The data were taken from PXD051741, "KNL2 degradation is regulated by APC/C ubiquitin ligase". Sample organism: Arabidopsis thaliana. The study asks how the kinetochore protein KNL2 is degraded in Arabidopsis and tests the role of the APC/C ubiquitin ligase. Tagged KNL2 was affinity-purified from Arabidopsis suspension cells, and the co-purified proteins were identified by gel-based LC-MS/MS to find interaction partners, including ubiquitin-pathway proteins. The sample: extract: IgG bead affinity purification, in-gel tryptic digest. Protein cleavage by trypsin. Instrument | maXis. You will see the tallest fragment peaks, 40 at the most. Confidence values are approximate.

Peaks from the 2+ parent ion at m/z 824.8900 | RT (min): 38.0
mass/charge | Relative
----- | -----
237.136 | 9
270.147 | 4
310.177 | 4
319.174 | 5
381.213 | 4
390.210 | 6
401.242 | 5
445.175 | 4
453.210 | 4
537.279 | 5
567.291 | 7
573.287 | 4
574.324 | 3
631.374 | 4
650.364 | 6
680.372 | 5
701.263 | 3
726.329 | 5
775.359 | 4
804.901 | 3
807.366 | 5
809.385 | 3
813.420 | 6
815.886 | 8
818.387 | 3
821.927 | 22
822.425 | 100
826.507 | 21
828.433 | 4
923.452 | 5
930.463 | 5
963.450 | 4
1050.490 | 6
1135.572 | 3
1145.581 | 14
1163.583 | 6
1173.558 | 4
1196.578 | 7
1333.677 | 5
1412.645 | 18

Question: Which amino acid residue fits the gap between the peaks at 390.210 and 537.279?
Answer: Subtraction gives 147.069, which matches the residue mass of phenylalanine (F) (147.068).

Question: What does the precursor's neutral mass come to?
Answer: Multiplying (m/z − 1.00728) by 2 gives a neutral mass of 1647.765 Da.

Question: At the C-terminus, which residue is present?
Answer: R = arginine.

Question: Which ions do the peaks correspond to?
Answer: y4 = 390.210, y5 +F = 537.279, y6 +I = 650.364, y8 +GD = 822.425, y9 +T = 923.452, y11 +C[Carbamidomethyl]L = 1196.578, y13 +SE = 1412.645, y14++ +H = 775.359, b2 +VH = 237.136, b4 +SE = 453.210, b6 +C[Carbamidomethyl]L = 726.329, p-H2O++ = 815.886

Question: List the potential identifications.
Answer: VHSEC[Carbamidomethyl]LTGDIFGSAR (secure, 99%)

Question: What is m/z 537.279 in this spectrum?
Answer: The peak at m/z 537.279 belongs to y5, i.e. the last 5 residues (FGSAR), charge 1+.

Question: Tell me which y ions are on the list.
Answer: y4, y5, y6, y8, y9, y11, y13 and y14.

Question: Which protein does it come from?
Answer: Bifunctional riboflavin biosynthesis protein RIBA 1, chloroplastic (RIBA1, P47924), residues 380 to 394 (shared; other genes: 5).